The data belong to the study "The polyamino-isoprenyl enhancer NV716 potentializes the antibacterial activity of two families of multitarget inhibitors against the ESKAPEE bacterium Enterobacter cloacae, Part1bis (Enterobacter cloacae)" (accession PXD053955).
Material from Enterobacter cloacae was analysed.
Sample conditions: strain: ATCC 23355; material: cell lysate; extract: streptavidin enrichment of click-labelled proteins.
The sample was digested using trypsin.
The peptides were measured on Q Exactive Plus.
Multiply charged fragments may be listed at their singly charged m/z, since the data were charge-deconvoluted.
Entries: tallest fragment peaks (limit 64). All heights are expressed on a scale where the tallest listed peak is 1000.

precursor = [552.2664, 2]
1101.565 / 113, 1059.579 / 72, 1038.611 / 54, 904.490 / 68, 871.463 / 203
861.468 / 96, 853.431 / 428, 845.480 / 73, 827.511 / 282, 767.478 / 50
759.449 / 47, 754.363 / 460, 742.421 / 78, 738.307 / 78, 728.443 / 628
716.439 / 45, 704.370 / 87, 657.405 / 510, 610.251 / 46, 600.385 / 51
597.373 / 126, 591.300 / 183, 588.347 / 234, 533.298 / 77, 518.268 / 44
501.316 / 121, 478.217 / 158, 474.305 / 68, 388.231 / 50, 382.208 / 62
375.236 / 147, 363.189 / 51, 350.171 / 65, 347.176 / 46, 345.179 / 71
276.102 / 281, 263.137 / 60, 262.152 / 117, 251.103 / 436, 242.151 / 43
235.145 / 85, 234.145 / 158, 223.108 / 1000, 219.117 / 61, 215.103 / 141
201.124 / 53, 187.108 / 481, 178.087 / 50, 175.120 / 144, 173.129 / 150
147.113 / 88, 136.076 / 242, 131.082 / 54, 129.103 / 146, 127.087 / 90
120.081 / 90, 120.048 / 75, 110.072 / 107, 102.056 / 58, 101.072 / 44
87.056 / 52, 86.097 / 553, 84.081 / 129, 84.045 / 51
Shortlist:
1. SYVYLDESK (99%)
Formula: C50H74N10O18
Precursor mass error: -0.0 ppm
Bond coverage: 7 of 8
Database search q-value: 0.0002
Neutral mass: 1102.518 Da
Residues whose order the peaks leave open: S1-Y2
Labelled peaks:
- 84.05: E-H2O immonium
- 84.08: K-NH3 immonium
- 86.10: L/I immonium
- 102.06: E immonium
- 129.10: y1-H2O+
- 136.08: Y immonium
- 147.11: y1+
- 223.11: a2+
- 234.15: y2+
- 251.10: b2+
- 345.18: y3-H2O+
- 350.17: b3+
- 363.19: y3+
- 478.22: y4+
- 591.30: y5+
- 754.36: y6+
- 853.43: y7+